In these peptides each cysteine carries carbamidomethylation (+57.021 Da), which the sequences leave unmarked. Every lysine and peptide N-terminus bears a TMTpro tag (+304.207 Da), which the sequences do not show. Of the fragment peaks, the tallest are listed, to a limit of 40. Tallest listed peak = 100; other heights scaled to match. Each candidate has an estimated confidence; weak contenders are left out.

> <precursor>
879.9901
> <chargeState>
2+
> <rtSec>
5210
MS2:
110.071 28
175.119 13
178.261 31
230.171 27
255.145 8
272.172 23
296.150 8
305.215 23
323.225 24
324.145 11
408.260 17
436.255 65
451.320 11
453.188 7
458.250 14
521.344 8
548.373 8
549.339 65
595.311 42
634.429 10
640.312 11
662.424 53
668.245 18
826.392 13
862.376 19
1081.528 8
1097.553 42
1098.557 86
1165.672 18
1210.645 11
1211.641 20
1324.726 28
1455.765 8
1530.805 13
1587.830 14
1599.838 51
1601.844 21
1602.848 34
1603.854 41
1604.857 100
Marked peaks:
y1 +R: 175.119
y2 +P: 272.172
y3 +W: 458.250
y4 +H: 595.311
y8: 1097.553
y9 +I: 1210.645
b1 +M: 436.255
b2 +L: 549.339
b3 +I: 662.424
y2-NH3: 255.145
a1: 408.260
a2: 521.344
a3: 634.429
int EHW: 453.188
int PYIEH: 640.312
int PYIEHW: 826.392
immonium H: 110.071
intact tag: 305.215
Candidate peptides:
  MLIPYIEHWPR, 99%
Mods: only the fixed ones
Monoisotopic mass: 1757.9612 Da
Mass error: +2.5 ppm
Share of listed intensity explained: 43%
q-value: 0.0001
Protein: Ubiquinone biosynthesis protein COQ9, mitochondrial (Coq9, Q8K1Z0)
Order not fixed by the main ion series: P4-E7

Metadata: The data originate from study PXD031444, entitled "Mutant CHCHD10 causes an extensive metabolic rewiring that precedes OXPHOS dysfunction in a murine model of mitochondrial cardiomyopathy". This sample is of Mus musculus origin. The sample: material: heart. Digestion was done with trypsin. Spectra were acquired by HCD fragmentation; the instrument was Orbitrap Fusion Lumos.